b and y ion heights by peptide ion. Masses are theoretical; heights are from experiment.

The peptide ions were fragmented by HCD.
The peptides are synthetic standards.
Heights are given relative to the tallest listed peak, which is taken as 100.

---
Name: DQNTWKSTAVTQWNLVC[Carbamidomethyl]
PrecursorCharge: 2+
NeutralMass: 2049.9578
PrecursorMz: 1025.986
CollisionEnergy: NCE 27
ions:
  179.048: 32  # y1
  244.093: 10  # b2
  278.117: 45  # y2
  358.136: 5  # b3
  391.201: 9  # y3
  459.183: 16  # b4
  505.244: 11  # y4
  566.275: 4  # b10^2+
  616.799: 4  # b11^2+
  645.263: 10  # b5
  680.828: 9  # b12^2+
  691.323: 12  # y5
  773.358: 5  # b6
  773.868: 17  # b13^2+
  819.382: 4  # y6
  830.889: 26  # b14^2+
  860.390: 6  # b7
  887.431: 100  # b15^2+
  920.429: 11  # y7
  936.966: 8  # b16^2+
  961.437: 9  # b8
  1019.498: 3  # y8
  1032.474: 13  # b9
  1131.543: 39  # b10
  1232.591: 12  # b11
  1360.649: 21  # b12
  1406.710: 5  # y12
  1546.729: 8  # b13
  1592.789: 2  # y13
  1660.771: 6  # b14
  1773.855: 7  # b15
  1872.924: 2  # b16

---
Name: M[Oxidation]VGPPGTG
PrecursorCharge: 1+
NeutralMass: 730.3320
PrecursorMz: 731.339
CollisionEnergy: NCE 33
ions:
  247.111: 11  # b2
  304.133: 11  # b3
  331.161: 23  # y4
  401.185: 2  # b4
  428.214: 100  # y5
  485.235: 29  # y6
  498.238: 1  # b5
  555.260: 2  # b6
  584.304: 1  # y7
  656.307: 1  # b7

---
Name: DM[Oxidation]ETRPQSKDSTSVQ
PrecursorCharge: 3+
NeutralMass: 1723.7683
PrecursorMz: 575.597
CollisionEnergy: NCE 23
ions:
  147.076: 100  # y1
  246.145: 10  # y2
  263.070: 17  # b2
  325.134: 3  # b5^2+
  392.112: 5  # b3
  493.160: 2  # b4
  538.765: 3  # y10^2+
  602.767: 2  # b10^2+
  616.815: 4  # y11^2+
  646.283: 2  # b11^2+
  649.261: 11  # b5
  667.339: 18  # y12^2+
  696.807: 4  # b12^2+
  731.860: 57  # y13^2+
  740.323: 24  # b13^2+
  789.857: 76  # b14^2+
  874.372: 5  # b7
  961.404: 2  # b8

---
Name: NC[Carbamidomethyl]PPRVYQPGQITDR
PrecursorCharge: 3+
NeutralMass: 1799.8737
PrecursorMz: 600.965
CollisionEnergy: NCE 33
ions:
  175.119: 13  # y1
  275.081: 15  # b2
  290.146: 1  # y2
  391.194: 5  # y3
  393.709: 7  # y7^2+
  504.278: 6  # y4
  632.336: 4  # y5
  666.855: 3  # y11^2+
  689.358: 8  # y6
  715.381: 11  # y12^2+
  724.356: 1  # b6
  763.907: 100  # y13^2+
  786.410: 27  # y7
  843.923: 1  # y14^2+
  887.419: 2  # b7
  1015.478: 4  # b8
  1077.532: 1  # y9
  1176.601: 2  # y10

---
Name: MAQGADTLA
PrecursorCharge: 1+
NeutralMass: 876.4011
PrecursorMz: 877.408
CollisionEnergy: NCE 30
ions:
  203.085: 29  # b2
  203.139: 10  # y2
  331.143: 100  # b3
  388.165: 43  # b4
  459.202: 46  # b5
  574.229: 43  # b6
  675.277: 44  # b7
  788.361: 14  # b8

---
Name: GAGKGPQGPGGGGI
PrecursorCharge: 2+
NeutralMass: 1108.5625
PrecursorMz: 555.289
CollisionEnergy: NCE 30
ions:
  129.066: 12  # b2
  132.102: 47  # y1
  189.123: 29  # y2
  303.166: 12  # y4
  314.182: 11  # b4
  360.188: 8  # y5
  371.204: 15  # b5
  457.241: 48  # y6
  468.257: 17  # b6
  489.741: 11  # b13^2+
  491.259: 25  # y12^2+
  514.262: 100  # y7
  596.315: 36  # b7
  653.337: 33  # b8
  739.373: 11  # y9
  796.395: 27  # y10
  807.411: 14  # b10
  864.432: 21  # b11
  921.454: 23  # b12
  978.475: 22  # b13
  981.511: 13  # y12

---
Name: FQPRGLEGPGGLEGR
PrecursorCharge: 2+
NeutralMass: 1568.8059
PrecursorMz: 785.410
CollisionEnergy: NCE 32
ions:
  175.119: 34  # y1
  232.140: 100  # y2
  276.134: 41  # b2
  361.183: 4  # y3
  529.288: 18  # b4
  647.847: 70  # y13^2+
  685.363: 18  # y7
  699.394: 7  # b6
  742.384: 100  # y8
  828.436: 75  # b7
  871.427: 19  # y9
  885.458: 19  # b8
  984.511: 5  # y10
  1039.532: 6  # b10
  1041.532: 61  # y11
  1096.553: 28  # b11
  1209.637: 16  # b12
  1338.680: 65  # b13
  1395.702: 23  # b14

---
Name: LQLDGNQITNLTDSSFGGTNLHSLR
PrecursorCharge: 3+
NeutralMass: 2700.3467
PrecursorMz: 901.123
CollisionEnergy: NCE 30
ions:
  175.119: 18  # y1
  242.150: 100  # b2
  288.203: 3  # y2
  355.234: 10  # b3
  375.235: 26  # y3
  449.249: 3  # y8^2+
  477.759: 5  # y9^2+
  512.294: 28  # y4
  551.294: 9  # y10^2+
  594.810: 3  # y11^2+
  638.326: 3  # y12^2+
  641.325: 9  # b6
  739.421: 5  # y6
  746.363: 14  # y14^2+
  769.384: 10  # b7
  802.905: 4  # y15^2+
  840.469: 3  # y7
  859.926: 6  # y16^2+
  882.468: 5  # b8
  897.490: 15  # y8
  910.450: 27  # y17^2+
  954.512: 60  # y9
  966.992: 13  # y18^2+
  1031.022: 5  # y19^2+
  1101.580: 32  # y10
  1116.554: 13  # y21^2+
  1174.067: 11  # y22^2+
  1188.612: 23  # y11
  1230.609: 23  # y23^2+
  1275.644: 26  # y12
  1390.671: 19  # y13
  1491.719: 25  # y14
  1604.803: 8  # y15

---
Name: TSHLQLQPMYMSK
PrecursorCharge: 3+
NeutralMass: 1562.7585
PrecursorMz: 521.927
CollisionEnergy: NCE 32
ions:
  147.113: 8  # y1
  234.145: 17  # y2
  284.148: 11  # b5^2+
  326.146: 17  # b3
  340.690: 13  # b6^2+
  365.185: 17  # y3
  378.675: 25  # y6^2+
  404.719: 3  # b7^2+
  439.230: 17  # b4
  453.246: 2  # b8^2+
  528.249: 29  # y4
  567.289: 67  # b5
  659.289: 16  # y5
  680.373: 29  # b6
  756.342: 100  # y6
  808.431: 7  # b7

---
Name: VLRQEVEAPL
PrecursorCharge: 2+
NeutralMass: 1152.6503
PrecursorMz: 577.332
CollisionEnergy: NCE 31
ions:
  229.155: 100  # y2
  300.192: 7  # y3
  363.219: 1  # b6^2+
  369.261: 2  # b3
  427.740: 2  # b7^2+
  626.362: 9  # b5
  725.430: 8  # b6
  854.473: 55  # b7
  925.510: 79  # b8
  941.505: 1  # y8

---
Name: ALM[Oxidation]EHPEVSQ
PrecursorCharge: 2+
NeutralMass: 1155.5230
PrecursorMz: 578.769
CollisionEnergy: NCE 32
ions:
  147.076: 100  # y1
  185.128: 27  # b2
  234.108: 96  # y2
  332.164: 5  # b3
  412.684: 8  # b7^2+
  462.219: 11  # y4
  559.272: 23  # y5
  598.265: 52  # b5
  696.331: 9  # y6
  824.361: 52  # b7
  825.374: 20  # y7
  923.429: 60  # b8
  972.409: 31  # y8
  1010.461: 33  # b9

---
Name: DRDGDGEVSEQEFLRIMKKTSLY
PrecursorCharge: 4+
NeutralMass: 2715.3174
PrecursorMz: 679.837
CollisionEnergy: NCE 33
ions:
  182.081: 28  # y1
  272.135: 3  # b2
  295.165: 8  # y2
  373.141: 5  # b7^2+
  444.184: 3  # b4
  466.191: 8  # b9^2+
  559.211: 15  # b5
  611.340: 8  # y5
  616.232: 23  # b6
  625.001: 8  # y15^3+
  700.410: 10  # y11^2+
  739.435: 8  # y6
  745.275: 100  # b7
  764.931: 18  # y12^2+
  828.961: 28  # y13^2+
  844.343: 18  # b8
  845.755: 3  # b22^3+
  870.475: 3  # y7
  893.482: 18  # y14^2+
  931.375: 5  # b9
  936.998: 46  # y15^2+
  986.532: 5  # y16^2+

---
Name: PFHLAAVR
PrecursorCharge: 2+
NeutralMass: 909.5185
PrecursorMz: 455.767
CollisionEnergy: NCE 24
ions:
  175.119: 6  # y1
  245.128: 10  # b2
  333.706: 100  # y6^2+
  345.224: 5  # y3
  382.187: 19  # b3
  407.240: 29  # y7^2+
  416.262: 29  # y4
  495.271: 6  # b4
  529.346: 49  # y5
  566.309: 2  # b5
  666.405: 56  # y6
  813.473: 16  # y7

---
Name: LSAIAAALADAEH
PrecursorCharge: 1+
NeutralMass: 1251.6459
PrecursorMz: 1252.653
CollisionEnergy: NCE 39
ions:
  156.077: 100  # y1
  201.123: 7  # b2
  272.160: 41  # b3
  285.119: 14  # y2
  356.156: 15  # y3
  385.245: 8  # b4
  456.282: 10  # b5
  471.183: 13  # y4
  527.319: 14  # b6
  542.221: 15  # y5
  598.356: 9  # b7
  655.305: 7  # y6
  726.342: 4  # y7